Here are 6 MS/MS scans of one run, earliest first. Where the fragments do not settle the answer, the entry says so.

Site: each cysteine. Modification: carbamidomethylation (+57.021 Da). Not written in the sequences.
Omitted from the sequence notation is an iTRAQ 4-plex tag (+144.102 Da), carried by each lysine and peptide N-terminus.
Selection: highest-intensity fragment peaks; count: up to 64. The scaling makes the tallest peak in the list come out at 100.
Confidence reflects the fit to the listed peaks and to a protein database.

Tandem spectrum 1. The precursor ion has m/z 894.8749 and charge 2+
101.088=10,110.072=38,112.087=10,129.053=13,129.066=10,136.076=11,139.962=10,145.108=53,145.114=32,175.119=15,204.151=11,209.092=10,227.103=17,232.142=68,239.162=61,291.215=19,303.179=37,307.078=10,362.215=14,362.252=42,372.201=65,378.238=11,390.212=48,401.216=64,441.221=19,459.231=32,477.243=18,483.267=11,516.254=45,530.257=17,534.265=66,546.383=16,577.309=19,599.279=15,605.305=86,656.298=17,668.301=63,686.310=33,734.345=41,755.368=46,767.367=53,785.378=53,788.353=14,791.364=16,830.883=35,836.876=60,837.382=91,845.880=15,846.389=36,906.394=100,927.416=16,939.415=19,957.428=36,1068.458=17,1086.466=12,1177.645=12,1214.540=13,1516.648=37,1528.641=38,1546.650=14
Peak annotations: {"y3 +REP": 401.216, "y4 +E": 530.257, "b1 +S": 232.142, "b2 +A": 303.179, "b3 +S": 390.212, "b4 +S": 477.243, "b5 +G": 534.265, "b6 +A": 605.305, "b7 +E": 734.345, "b8 +G": 791.364, "b9 +D": 906.394, "y2-H2O": 227.103, "y5-H3PO4": 599.279, "y6-H3PO4": 686.310, "y7-H3PO4": 785.378, "y9-H3PO4": 957.428, "y10-H3PO4": 1086.466, "y12-H3PO4": 1214.540, "b3-H2O": 372.201, "b4-H2O": 459.231, "b5-H2O": 516.254, "b15-H3PO4++": 788.353, "a3": 362.215, "a6": 577.309, "precursor-H3PO4++": 845.880, "internal GA": 129.066, "R-NH3 immonium": 112.087, "cleaved tag": 145.108}
Proposed sequence: SASSGAEGDVSS(ph)EREP
Match probability: 0.75
Next best: SASSGAEGDVS(ph)SEREP (prob. 0.25)
The doubt is over which residue is modified.
Taxon: Mus musculus

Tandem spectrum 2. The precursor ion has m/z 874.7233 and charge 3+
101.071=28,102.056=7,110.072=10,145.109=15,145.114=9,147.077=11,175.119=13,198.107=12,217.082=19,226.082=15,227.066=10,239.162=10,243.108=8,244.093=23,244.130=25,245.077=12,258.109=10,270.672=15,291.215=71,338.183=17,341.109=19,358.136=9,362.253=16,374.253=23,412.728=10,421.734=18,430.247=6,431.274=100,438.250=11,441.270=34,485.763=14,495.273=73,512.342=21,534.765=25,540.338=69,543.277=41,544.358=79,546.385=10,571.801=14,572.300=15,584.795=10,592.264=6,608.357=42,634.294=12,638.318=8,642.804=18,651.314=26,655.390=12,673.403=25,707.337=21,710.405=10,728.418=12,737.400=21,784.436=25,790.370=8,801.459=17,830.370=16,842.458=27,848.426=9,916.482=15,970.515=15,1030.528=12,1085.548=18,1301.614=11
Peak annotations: {"y1 +K": 291.215, "y2 +M(ox)": 438.250, "y3 +G": 495.273, "y4 +L": 608.357, "y5 +E": 737.400, "b4": 638.318, "b9++": 592.264, "y2-CH4SO": 374.253, "y3-CH4SO": 431.274, "y4-CH4SO": 544.358, "y5-CH4SO": 673.403, "y6-CH4SO": 801.459, "y6-NH3": 848.426, "y7-CH4SO": 916.482, "y8-CH4SO": 1030.528, "b3-H3PO4": 441.270, "b4-H3PO4": 540.338, "b4-H3PO4++": 270.672, "b5-H2O": 707.337, "b6-H3PO4": 728.418, "b7-H3PO4": 842.458, "b7-H3PO4++": 421.734, "b8-H3PO4": 970.515, "b8-H3PO4++": 485.763, "b9-H3PO4": 1085.548, "b9-H3PO4++": 543.277, "b11-H3PO4": 1301.614, "b11-H3PO4++": 651.314, "b14-H3PO4++": 830.370, "internal DT": 217.082, "internal DE-H2O": 227.066, "internal NQ": 243.108, "internal QD": 244.093, "internal DE": 245.077, "internal QE": 258.109, "internal NQD": 358.136, "Q immonium": 101.071, "E immonium": 102.056, "cleaved tag": 145.109}
Proposed sequence: RAS(ph)VSTNQDTDENDQELGM(ox)K
Match probability: 0.98
Formula: C95[13C]6H169N30[15N]2O45PS
Precursor mass error: -1.5 ppm
Explained intensity: 74%
Bond coverage: 7 of 19
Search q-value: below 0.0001
Taxon: Mus musculus

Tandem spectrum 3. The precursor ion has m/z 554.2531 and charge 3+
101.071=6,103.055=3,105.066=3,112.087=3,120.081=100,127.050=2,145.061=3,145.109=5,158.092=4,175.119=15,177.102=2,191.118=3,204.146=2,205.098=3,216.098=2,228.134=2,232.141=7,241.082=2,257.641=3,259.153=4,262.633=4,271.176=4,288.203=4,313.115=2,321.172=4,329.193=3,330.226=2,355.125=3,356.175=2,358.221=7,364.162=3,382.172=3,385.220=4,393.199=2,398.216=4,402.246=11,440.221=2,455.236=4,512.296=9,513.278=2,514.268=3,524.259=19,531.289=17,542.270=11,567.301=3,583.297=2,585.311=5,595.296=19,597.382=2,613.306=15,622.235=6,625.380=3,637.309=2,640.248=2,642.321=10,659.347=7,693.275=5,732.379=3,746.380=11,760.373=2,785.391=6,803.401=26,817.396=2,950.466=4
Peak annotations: {"y1 +R": 175.119, "y2 +L": 288.203, "y3 +N": 402.246, "y4 +E": 531.289, "y5 +Q": 659.347, "y6 +S": 746.380, "y7 +G": 803.401, "y8 +F": 950.466, "b1 +S": 232.141, "b2 +P": 329.193, "b5 +S(ph)GS": 640.248, "y1-NH3": 158.092, "y2-NH3": 271.176, "y3-NH3": 385.220, "y4-H2O": 513.278, "y4-NH3": 514.268, "y5-NH3": 642.321, "y5-H2O++": 321.172, "y7-H2O": 785.391, "y7-H2O++": 393.199, "b3-H3PO4": 398.216, "b4-H3PO4": 455.236, "b5-H3PO4": 542.270, "b5-H2O": 622.235, "b6-H3PO4": 613.306, "b6-H2O": 693.275, "b7-H3PO4": 760.373, "b8-H3PO4": 817.396, "a1": 204.146, "internal GS-H2O": 127.050, "internal GS": 145.061, "internal FG-CO": 177.102, "internal FG": 205.098, "internal SQ": 216.098, "internal NL": 228.134, "Q immonium": 101.071, "R-NH3 immonium": 112.087, "F immonium": 120.081, "cleaved tag": 145.109}
Proposed sequence: SPS(ph)GSAFGSQENLR
Match probability: 0.98
Formula: C63[13C]3H106N20[15N]O27P
Precursor mass error: -0.1 ppm
Explained intensity: 74%
Bond coverage: 11 of 13
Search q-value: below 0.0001
Taxon: Mus musculus

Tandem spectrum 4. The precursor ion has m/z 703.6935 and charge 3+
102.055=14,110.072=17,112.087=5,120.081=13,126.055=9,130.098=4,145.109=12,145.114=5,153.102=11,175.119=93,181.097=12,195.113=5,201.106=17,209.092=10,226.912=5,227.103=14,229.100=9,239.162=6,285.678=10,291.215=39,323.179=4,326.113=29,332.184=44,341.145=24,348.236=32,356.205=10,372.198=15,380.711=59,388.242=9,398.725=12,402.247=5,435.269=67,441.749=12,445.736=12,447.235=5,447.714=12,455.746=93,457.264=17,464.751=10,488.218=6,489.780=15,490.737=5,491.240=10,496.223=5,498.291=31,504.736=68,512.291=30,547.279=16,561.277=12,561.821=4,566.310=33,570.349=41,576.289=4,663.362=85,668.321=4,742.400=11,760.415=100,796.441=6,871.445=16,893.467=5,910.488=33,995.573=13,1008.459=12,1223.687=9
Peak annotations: {"y1 +K": 291.215, "y2 +G": 348.236, "y3 +S": 435.269, "y4 +M": 566.310, "y5 +P": 663.362, "y5++": 332.184, "y6 +P": 760.415, "y6++": 380.711, "b2 +SR": 388.242, "b4 +S(ph)L": 668.321, "b6++ +PE": 447.714, "b7 +N": 1008.459, "b7++": 504.736, "b8++ +I": 561.277, "y5-H2O++": 323.179, "y6-H2O": 742.400, "y6-NH3++": 372.198, "y7-H2O": 871.445, "b3-H3PO4": 457.264, "b4-H3PO4": 570.349, "b4-H3PO4++": 285.678, "b6-H3PO4": 796.441, "b6-H3PO4++": 398.725, "b7-H3PO4": 910.488, "b7-H3PO4++": 455.746, "b7-NH3++": 496.223, "b8-H3PO4++": 512.291, "b9-H3PO4++": 561.821, "internal PP": 195.113, "internal PM-CO": 201.106, "internal PE-H2O": 209.092, "internal PE": 227.103, "internal PM": 229.100, "internal PEN": 341.145, "E immonium": 102.055, "R-NH3 immonium": 112.087, "cleaved tag": 145.109}
Proposed sequence: SRS(ph)LPENIVEPPMSGK
Match probability: 0.95
Formula: C82[13C]6H150N23[15N]2O30PS
Precursor mass error: +0.3 ppm
Explained intensity: 73%
Bond coverage: 11 of 15
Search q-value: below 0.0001
Taxon: Mus musculus

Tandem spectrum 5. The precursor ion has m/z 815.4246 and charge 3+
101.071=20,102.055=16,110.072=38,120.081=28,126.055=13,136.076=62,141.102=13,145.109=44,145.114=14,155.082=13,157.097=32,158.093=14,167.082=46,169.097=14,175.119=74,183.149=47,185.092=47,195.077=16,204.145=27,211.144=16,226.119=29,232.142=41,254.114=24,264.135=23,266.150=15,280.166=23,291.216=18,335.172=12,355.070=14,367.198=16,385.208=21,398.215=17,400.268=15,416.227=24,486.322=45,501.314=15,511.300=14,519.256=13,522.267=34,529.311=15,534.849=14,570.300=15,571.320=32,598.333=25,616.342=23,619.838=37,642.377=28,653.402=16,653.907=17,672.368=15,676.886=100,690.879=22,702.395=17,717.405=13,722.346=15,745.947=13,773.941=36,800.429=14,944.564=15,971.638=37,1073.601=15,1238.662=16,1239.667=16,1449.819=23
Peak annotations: {"y1 +R": 175.119, "y5": 571.320, "y6 +T": 672.368, "y7 +K": 944.564, "y8 +E": 1073.601, "y10++ +PI": 642.377, "b1 +S": 232.142, "b3 +PS": 416.227, "b4 +L": 529.311, "b5 +S": 616.342, "b7 +PS": 800.429, "y1-NH3": 158.093, "y11-H3PO4++": 676.886, "y12-H3PO4": 1449.819, "y13-H3PO4++": 773.941, "b3-H2O": 398.215, "b4-H2O": 511.300, "b5-H2O": 598.333, "a1": 204.145, "a4": 501.314, "internal PSLS": 385.208, "E immonium": 102.055, "cleaved tag": 145.109}
Proposed sequence: SPSLSPSPPS(ph)PIEKTPLGER
Match probability: 0.99
Formula: C99[13C]6H175N26[15N]2O36P
Precursor mass error: -3.4 ppm
Explained intensity: 41%
Bond coverage: 11 of 19
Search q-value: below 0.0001
Taxon: Mus musculus

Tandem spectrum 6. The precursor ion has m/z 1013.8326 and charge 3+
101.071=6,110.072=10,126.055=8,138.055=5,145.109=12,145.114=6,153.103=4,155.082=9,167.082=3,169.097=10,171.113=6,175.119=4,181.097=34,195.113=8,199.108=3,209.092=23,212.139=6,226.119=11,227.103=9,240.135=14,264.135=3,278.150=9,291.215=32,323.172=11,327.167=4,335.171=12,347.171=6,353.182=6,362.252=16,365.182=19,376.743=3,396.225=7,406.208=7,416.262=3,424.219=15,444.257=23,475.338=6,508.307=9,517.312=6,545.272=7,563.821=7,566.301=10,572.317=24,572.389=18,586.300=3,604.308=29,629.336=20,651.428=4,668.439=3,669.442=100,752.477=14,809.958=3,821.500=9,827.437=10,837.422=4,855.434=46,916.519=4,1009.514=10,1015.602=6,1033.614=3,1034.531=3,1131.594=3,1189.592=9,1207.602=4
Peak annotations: {"y1 +K": 291.215, "y2 +A": 362.252, "y3 +L": 475.338, "y4 +P": 572.389, "y5 +P": 669.442, "y9": 1131.594, "y9++": 566.301, "b3 +LGE": 444.257, "b4 +Q": 572.317, "b5 +G": 629.336, "b7 +PE": 855.434, "b9 +PG": 1009.514, "b11 +PT": 1207.602, "y6-H3PO4": 752.477, "y6-H3PO4++": 376.743, "y9-H3PO4": 1033.614, "y9-H3PO4++": 517.312, "b7-H2O": 837.422, "b11-H2O": 1189.592, "a3": 416.262, "a7": 827.437, "internal GP": 155.082, "internal PT-CO": 171.113, "internal PT-H2O": 181.097, "internal PP": 195.113, "internal PT": 199.108, "internal PE-H2O": 209.092, "internal PQ": 226.119, "internal PE": 227.103, "internal PPQ": 323.172, "internal PGPT": 353.182, "internal TPPQ": 424.219, "Q immonium": 101.071, "cleaved tag": 145.109}
Proposed sequence: LGEQGPEPGPTPPQT(ph)PTPPST(ph)PPLAK
Match probability: 0.50
Next best: LGEQGPEPGPTPPQTPT(ph)PPST(ph)PPLAK (prob. 0.45)
The doubt is over which residue is modified.
Taxon: Mus musculus

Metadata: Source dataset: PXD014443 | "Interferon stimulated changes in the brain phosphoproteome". In terms of species, the sample is from Mus musculus. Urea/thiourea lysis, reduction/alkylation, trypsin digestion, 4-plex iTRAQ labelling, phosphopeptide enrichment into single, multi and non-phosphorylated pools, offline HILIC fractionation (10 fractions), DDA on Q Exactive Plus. Recorded for this sample: material: primary astrocytes; extract: singly phosphorylated peptides; fraction: 2. Proteins were subjected to digestion with trypsin.